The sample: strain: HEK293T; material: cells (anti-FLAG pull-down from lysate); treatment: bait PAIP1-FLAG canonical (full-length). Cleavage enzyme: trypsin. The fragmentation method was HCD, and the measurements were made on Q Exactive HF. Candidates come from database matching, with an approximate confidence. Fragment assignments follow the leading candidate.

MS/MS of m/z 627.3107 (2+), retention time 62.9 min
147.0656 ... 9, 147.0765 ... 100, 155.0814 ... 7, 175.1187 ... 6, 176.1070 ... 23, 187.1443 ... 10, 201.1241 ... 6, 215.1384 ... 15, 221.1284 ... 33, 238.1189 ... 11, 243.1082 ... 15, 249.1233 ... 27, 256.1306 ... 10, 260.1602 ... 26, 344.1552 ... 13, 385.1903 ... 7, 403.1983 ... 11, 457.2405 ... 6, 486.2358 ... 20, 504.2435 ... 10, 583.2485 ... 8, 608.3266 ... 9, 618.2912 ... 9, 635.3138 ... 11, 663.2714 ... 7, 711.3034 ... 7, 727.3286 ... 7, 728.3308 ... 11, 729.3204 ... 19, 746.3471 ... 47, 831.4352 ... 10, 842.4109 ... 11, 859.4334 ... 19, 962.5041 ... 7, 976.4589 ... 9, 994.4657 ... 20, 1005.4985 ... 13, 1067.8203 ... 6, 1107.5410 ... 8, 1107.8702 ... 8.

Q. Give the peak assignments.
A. 147.0765 [y1] | 155.0814 [int(PG)] | 221.1284 [a2] | 238.1189 [int(TPG-H2O)] | 243.1082 [int(NQ)] | 249.1233 [b2] | 256.1306 [int(TPG)] | 260.1602 [y2] | 344.1552 [int(TNQ)] | 385.1903 [b4-H2O] | 403.1983 [b4] | 457.2405 [int(TNQI)] | 486.2358 [b5-H2O] | 504.2435 [b5] | 618.2912 [int(PGTFTN)] | 976.4589 [b9-H2O] | 994.4657 [b9] | 1005.4985 [y9] | 1107.5410 [b10]

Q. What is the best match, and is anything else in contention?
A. FTPGTFTNQIQ 0.99

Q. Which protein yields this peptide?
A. Small ribosomal subunit protein uS2B (RPSA2, A0A8I5KQE6), residues 103 to 113 (shared; other genes: 1).

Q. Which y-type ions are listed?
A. y1, y2 and y9.

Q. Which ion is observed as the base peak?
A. At m/z 147.0765 the ion is y1, which denotes the last residue (Q), charge 1+.